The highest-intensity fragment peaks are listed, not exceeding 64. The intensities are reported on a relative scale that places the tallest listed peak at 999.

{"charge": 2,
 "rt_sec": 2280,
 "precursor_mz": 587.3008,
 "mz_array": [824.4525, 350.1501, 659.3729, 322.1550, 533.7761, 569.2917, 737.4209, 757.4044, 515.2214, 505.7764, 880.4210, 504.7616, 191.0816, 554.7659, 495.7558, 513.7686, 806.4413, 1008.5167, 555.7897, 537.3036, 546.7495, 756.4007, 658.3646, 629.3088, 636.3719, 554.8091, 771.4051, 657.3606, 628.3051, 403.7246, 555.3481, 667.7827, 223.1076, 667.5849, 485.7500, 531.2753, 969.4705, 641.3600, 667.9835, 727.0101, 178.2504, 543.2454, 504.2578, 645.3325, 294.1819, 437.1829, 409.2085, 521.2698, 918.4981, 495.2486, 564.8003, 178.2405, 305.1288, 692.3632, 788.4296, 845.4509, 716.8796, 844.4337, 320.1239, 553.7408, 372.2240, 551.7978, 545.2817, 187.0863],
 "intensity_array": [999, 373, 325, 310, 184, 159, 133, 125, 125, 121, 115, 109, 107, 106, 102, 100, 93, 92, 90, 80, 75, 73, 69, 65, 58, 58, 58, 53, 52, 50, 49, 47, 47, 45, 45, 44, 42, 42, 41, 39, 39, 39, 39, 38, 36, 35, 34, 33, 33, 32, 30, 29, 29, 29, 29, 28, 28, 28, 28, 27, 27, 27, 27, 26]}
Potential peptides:
1. YWSTVKDKF (very strong, 99%)
Modified residues: none; Formula: C57H80N12O15; Theoretical neutral mass: 1172.5866 Da; Mass error: +0.4 ppm; Matched intensity: 47%; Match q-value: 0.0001; Taxon: Homo sapiens
Annotation:
m/z 294.1819: y2
m/z 322.1550: a2
m/z 350.1501: b2
m/z 372.2240: int. KDK
m/z 403.7246: y7-H2O(2+)
m/z 409.2085: y3
m/z 437.1829: b3
m/z 495.7558: b8-H2O(2+)
m/z 504.7616: b8(2+)
m/z 537.3036: y4
m/z 636.3719: y5
m/z 737.4209: y6
m/z 806.4413: y7-H2O
m/z 824.4525: y7
m/z 880.4210: b7
m/z 1008.5167: b8
Looks chimeric with: RENDIKSYF/2 at m/z 586.29, with b4 515.2214, b5 628.3051, y5 657.3606, b6 756.4007

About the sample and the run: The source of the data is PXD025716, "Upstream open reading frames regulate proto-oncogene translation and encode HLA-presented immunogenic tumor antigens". The material is from Homo sapiens. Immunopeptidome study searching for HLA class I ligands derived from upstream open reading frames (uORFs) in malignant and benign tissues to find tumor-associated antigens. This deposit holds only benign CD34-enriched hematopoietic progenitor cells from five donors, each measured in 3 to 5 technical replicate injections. Sample details: material: CD34-enriched hematopoietic progenitor cells from mobilized blood; clinical group: benign (no hematological malignancy); extract: HLA class I peptides (W6/32 immunoaffinity); method: nano-LC-MS/MS, Orbitrap Fusion Lumos, CID, positive. The peptides were not produced by a protease digestion step. Acquired with CID fragmentation.